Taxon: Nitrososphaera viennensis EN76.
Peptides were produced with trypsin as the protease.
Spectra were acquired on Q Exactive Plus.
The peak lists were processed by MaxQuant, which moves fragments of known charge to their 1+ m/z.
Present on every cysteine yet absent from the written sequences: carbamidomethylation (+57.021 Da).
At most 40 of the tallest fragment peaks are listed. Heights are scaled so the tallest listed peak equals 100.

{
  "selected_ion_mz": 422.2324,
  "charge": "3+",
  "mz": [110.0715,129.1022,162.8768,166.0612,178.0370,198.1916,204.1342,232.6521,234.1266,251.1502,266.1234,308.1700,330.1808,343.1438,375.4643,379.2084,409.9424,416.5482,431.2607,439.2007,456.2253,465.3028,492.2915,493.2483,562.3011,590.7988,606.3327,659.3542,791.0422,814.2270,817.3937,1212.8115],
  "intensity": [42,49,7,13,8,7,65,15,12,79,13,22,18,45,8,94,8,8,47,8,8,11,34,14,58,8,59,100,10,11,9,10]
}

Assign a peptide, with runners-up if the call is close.
IHGAINPMNLGK
Confidence in the match: near certain, 99%

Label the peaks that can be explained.
m/z 110.0715: Imm-H
m/z 129.1022: y1-H2O
m/z 204.1342: y2
m/z 251.1502: b2
m/z 266.1234: internal-HGA
m/z 308.1700: b3
m/z 330.1808: y6 2+
m/z 343.1438: internal-NPM
m/z 379.2084: b4
m/z 431.2607: y4
m/z 456.2253: internal-INPM
m/z 492.2915: b5
m/z 562.3011: y5
m/z 606.3327: b6
m/z 659.3542: y6
m/z 817.3937: b8-NH3